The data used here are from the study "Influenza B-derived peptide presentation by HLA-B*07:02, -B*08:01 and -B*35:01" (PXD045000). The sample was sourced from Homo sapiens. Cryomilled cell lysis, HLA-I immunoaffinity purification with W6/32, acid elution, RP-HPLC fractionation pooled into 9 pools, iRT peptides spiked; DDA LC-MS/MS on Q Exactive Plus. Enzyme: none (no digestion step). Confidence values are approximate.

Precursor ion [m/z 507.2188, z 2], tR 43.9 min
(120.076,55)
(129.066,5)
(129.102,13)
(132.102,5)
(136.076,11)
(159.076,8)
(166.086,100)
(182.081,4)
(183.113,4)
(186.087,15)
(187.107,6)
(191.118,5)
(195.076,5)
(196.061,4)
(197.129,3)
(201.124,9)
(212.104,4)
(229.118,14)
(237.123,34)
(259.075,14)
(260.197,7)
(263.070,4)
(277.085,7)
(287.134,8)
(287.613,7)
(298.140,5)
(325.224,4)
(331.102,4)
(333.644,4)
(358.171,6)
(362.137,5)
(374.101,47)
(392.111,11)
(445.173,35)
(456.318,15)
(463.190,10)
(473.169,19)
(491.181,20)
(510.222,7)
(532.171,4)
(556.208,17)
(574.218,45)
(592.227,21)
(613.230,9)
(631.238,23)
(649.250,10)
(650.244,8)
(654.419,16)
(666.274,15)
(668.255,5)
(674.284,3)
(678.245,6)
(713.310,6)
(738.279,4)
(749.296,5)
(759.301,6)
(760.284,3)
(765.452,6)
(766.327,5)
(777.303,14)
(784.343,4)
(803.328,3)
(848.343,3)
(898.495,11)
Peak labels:
166.086: y1
374.101: b3-H2O
574.218: b5-H2O
237.123: y2
631.238: b6-H2O
592.227: b5
491.181: b4
473.169: b4-H2O
186.087: internal GQ
777.303: b7
259.075: b2-H2O
392.111: b3
649.250: b6
201.124: internal VT
287.134: internal TGQ
159.076: internal TG
277.085: b2
358.171: internal TGQA
713.310: b7-CH4SO
759.301: b7-H2O
362.137: internal M[+15.9949]DV
784.343: b8-CH4SO
183.113: internal VT-H2O
263.070: internal M[+15.9949]D
760.284: b7-NH3
848.343: b8
Peptide: EM[+15.9949]DVTGQAF (near certain, 99%)
Elemental formula: C42H64N10O17S
Matched intensity: 56%
Neutral mass: 1012.423 Da
Order taken from the database: E1-M2